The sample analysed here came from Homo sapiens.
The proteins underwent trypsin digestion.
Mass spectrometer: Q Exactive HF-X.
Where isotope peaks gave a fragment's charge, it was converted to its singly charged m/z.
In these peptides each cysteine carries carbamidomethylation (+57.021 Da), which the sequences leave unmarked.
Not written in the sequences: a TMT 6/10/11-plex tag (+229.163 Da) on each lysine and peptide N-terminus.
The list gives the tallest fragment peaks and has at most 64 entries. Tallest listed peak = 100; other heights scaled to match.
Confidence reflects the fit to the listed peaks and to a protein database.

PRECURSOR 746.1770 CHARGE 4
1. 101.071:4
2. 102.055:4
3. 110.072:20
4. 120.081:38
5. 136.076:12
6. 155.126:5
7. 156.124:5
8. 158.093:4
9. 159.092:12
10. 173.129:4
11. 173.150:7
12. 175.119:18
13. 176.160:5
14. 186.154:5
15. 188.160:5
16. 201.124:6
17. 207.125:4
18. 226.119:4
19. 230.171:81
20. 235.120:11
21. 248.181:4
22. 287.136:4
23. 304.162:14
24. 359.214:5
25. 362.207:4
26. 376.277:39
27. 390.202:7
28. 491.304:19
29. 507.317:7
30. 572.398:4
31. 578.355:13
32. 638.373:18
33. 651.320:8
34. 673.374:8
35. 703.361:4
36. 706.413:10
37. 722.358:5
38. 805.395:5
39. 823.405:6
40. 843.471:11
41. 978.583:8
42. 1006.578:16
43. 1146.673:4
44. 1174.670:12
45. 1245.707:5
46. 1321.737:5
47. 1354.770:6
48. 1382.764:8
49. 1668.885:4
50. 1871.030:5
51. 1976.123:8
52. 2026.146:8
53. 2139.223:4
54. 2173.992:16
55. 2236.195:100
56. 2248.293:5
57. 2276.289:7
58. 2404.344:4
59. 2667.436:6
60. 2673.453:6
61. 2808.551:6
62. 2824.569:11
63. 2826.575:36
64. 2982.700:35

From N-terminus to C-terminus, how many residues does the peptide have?
18 residues.

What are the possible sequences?
CATSKPAFFAEKLHQAMK
Estimated probability: 0.99

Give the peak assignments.
376.277: y1; 507.317: y2; 578.355: y3; 706.413: y4; 843.471: y5; 1976.123: y13; 390.202: b1; 1006.578: b5; 1174.670: b7; 1321.737: b8; 1668.885: b11; 2026.146: b12; 2139.223: b13; 2276.289: b14; 2404.344: b15; 362.207: a1; 978.583: a5; 1146.673: a7; 2248.293: a14; 101.071: immonium Q; 102.055: immonium E; 110.072: immonium H; 120.081: immonium F; 230.171: tag ion

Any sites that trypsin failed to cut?
The enzyme failed to cut after K12, giving a count of 1.

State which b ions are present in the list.
b1, b5, b7, b8, b11, b12, b13, b14 and b15.

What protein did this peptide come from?
Annexin A1 (ANXA1, P04083), residues 270 to 287.